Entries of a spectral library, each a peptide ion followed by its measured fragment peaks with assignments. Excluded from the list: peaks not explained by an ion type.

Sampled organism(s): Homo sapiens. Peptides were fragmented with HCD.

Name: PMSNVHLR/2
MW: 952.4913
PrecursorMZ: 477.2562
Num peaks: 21
104.054 5 immonium M
110.072 25 immonium H
158.093 6 y1-NH3
175.120 38 y1
201.107 53 a2
229.101 18 b2
251.151 5 internal-HL
271.178 5 y2-NH3
288.204 17 y2
316.133 4 b3
363.210 6 y6(2+)
408.238 4 y3-NH3
425.263 11 y3
428.726 5 y7(2+)
438.210 3 internal-SNVH
468.247 4 prec-H2O(2+)
524.334 9 y4
638.380 9 y5
725.409 100 y6
839.429 4 y7-NH3
856.449 36 y7
ID confidence: 99%